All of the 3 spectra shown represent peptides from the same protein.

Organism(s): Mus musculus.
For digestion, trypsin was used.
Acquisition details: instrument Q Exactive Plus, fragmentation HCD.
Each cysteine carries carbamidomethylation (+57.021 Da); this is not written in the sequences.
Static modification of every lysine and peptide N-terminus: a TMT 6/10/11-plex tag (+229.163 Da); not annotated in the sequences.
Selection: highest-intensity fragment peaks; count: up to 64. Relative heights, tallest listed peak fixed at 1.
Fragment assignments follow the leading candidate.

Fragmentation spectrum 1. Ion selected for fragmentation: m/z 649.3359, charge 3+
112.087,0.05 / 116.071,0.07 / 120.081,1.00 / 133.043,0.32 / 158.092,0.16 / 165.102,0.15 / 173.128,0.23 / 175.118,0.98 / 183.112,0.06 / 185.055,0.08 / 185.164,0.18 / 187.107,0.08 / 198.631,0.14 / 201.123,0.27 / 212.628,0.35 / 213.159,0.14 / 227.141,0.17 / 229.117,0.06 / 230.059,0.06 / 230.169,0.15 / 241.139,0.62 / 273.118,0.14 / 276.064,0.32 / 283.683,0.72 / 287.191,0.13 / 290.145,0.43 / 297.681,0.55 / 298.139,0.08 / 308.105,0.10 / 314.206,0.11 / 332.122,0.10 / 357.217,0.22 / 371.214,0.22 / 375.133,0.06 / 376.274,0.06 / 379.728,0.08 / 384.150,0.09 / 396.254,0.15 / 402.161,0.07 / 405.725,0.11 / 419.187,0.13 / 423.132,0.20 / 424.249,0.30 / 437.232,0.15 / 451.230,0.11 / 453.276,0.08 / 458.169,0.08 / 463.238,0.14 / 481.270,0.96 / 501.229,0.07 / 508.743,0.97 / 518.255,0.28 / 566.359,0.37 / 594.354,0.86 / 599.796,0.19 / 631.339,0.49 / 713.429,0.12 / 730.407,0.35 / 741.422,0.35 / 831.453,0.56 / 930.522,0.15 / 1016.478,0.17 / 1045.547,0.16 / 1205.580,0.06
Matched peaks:
175.118 y1+
290.145 y2+
419.187 y3+
518.255 y4+
631.339 y5+
730.407 y6+
831.453 y7+
930.522 y8+
1045.547 y9+
1205.580 y10+
287.191 b1+
424.249 b2+
212.628 b2++
481.270 b3+
241.139 b3++
594.354 b4+
297.681 b4++
741.422 b5+
371.214 b5++
451.230 b6++
1016.478 b7+
508.743 b7++
158.092 y1-NH3+
273.118 y2-NH3+
402.161 y3-NH3+
501.229 y4-NH3+
599.796 b9-H2O++
396.254 a2+
453.276 a3+
566.359 a4+
713.429 a5+
173.128 internal VT-CO
183.112 internal VT-H2O
185.164 internal VI-CO
201.123 internal VT
213.159 internal VI
229.117 internal VE
276.064 internal CD
308.105 internal FC
314.206 internal TVI
375.133 internal CDV
423.132 internal FCD
112.087 imm(R-NH3)
120.081 imm(F)
133.043 imm(C(cam))
230.169 whole tag
Proposed sequence: GHGLFCDVTVIVEDR - 99%

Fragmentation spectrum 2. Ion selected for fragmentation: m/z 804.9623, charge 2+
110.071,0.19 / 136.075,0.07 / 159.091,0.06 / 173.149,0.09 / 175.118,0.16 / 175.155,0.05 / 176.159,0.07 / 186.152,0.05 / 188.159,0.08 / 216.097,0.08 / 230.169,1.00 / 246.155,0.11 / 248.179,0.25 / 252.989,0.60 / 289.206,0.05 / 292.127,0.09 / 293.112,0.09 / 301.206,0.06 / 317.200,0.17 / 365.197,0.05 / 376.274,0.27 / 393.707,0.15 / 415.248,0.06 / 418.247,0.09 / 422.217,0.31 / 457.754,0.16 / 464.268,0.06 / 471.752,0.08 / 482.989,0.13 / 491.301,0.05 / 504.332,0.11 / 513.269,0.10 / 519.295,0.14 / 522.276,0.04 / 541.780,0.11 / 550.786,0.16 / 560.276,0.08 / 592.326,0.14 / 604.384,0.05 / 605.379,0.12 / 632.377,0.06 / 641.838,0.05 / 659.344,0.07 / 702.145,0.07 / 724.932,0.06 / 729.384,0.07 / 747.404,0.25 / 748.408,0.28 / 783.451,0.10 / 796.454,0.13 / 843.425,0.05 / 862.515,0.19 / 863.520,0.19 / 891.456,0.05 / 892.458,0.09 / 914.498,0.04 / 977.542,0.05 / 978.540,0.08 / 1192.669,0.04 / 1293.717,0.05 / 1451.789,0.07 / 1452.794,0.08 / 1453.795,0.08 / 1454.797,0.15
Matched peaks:
376.274 y1+
504.332 y2+
605.379 y3+
862.515 y6+
977.542 y7+
317.200 b1+
418.247 b2+
519.295 b3+
632.377 b4+
747.404 b5+
891.456 b7+
289.206 a1+
491.301 a3+
604.384 a4+
796.454 parent-NH3++
230.169 whole tag
863.520 y6+ isotope
Proposed sequence: STTLDGSLTQK - 99%

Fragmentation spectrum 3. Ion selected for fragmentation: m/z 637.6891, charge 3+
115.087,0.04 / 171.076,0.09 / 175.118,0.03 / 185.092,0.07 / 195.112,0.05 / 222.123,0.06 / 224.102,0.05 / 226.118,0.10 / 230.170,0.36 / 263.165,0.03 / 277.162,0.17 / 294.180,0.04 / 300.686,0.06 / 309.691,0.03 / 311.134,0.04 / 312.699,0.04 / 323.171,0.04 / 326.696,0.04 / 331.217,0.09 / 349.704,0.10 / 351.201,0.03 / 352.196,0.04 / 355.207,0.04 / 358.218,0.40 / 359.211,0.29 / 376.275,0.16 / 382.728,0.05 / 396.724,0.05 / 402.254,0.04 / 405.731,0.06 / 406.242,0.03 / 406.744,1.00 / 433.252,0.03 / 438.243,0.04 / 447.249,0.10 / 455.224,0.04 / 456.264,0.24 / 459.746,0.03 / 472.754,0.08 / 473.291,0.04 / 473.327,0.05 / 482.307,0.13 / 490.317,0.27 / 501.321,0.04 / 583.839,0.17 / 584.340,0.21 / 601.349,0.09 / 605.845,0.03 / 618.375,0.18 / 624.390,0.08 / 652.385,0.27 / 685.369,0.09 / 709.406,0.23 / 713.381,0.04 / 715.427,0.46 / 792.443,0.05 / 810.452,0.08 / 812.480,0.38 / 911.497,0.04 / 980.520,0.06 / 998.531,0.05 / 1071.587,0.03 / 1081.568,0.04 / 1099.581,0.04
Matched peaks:
376.275 y1+
490.317 y2+
618.375 y3+
309.691 y3++
715.427 y4+
358.218 y4++
812.480 y5+
406.744 y5++
359.211 b1+
456.264 b2+
652.385 b4+
709.406 b5+
810.452 b6+
911.497 b7+
998.531 b8+
1099.581 b9+
473.291 y2-NH3+
601.349 y3-NH3+
349.704 y4-NH3++
792.443 b6-H2O+
980.520 b8-H2O+
1081.568 b9-H2O+
331.217 a1+
624.390 a4+
1071.587 a9+
195.112 internal PP
226.118 internal PQ
294.180 internal PPV
323.171 internal PPQ
351.201 internal PPVG
230.170 whole tag
Proposed sequence: EPPVGTTSTPPQNK - 99%

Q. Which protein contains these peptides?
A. Transcriptional regulator Kaiso (Zbtb33, Q8BN78).

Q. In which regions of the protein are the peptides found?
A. GHGLFCDVTVIVEDR (27-41), STTLDGSLTQK (362-372), EPPVGTTSTPPQNK (622-635).

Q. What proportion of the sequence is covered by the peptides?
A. 40 out of 671 residues (6%).